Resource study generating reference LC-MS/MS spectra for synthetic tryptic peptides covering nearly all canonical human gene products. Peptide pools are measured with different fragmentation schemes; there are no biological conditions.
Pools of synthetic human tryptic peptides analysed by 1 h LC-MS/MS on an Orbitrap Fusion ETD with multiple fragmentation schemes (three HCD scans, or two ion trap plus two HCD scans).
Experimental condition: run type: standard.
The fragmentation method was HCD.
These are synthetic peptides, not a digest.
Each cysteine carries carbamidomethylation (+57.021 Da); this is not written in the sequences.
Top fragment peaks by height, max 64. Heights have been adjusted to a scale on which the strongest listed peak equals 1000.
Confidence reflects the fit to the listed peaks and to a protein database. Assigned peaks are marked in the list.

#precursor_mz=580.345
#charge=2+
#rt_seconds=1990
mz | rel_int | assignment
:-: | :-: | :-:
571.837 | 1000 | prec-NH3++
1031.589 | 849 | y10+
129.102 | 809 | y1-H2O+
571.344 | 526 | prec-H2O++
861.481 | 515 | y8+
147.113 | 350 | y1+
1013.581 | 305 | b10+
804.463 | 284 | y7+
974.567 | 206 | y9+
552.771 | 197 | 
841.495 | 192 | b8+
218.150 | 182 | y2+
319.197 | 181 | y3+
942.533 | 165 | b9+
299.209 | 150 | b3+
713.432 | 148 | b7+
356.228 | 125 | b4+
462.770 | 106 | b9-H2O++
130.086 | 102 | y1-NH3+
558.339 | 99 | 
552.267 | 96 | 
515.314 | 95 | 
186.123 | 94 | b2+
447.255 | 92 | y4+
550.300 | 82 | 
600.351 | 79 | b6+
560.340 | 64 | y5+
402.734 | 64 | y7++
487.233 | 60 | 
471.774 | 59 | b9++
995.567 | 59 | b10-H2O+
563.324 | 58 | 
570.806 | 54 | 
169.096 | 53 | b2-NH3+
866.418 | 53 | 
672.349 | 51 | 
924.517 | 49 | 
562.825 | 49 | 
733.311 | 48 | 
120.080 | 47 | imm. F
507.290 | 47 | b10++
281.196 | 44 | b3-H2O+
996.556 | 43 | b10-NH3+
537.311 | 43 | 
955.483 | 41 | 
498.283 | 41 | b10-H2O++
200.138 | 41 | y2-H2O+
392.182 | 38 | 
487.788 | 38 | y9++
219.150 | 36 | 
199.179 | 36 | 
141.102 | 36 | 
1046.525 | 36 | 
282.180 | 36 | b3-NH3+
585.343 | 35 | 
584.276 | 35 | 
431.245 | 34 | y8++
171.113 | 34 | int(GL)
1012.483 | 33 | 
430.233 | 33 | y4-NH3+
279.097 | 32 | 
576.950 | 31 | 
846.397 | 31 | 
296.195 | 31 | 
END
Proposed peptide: KGLGPFLQTAK, 99%
PTMs: none | Chemical formula: C54H90N14O14 | Theoretical neutral mass: 1158.6761 Da | Neutral mass: 1158.675 Da | Order not fixed by the main ion series: P5-F6